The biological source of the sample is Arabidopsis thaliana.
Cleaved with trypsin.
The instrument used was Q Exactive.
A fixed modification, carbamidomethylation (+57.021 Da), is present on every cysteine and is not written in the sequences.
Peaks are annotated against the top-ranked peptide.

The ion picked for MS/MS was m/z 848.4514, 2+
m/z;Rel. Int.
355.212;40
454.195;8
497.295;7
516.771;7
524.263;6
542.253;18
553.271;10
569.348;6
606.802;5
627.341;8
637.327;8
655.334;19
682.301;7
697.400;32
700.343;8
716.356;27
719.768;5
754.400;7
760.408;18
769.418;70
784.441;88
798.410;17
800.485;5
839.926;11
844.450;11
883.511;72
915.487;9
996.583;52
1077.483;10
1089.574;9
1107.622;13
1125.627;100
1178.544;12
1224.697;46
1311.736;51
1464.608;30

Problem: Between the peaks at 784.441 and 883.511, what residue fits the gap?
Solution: The gap equals 99.070 and corresponds to valine (V), which has a residue mass of 99.068.

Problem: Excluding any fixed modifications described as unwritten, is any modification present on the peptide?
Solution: Nope.

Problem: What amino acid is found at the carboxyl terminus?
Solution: Lysine, K.

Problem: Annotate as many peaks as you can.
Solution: 355.212 (y3 +HAK), 569.348 (y5 +TI), 697.400 (y7 +GA), 784.441 (y8 +S), 883.511 (y9 +V), 996.583 (y10 +L), 1125.627 (y11 +E), 1224.697 (y12 +V), 1311.736 (y13 +S), 769.418 (y15++ +PE), 1107.622 (y11-H2O), 760.408 (y15-H2O++), 454.195 (b5-H2O), 553.271 (b6-H2O), 682.301 (b7-H2O), 839.926 (precursor-NH3++), 655.334 (PESVEL internal)

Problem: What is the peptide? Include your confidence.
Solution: GTPESVELVSGATIHAK (99%)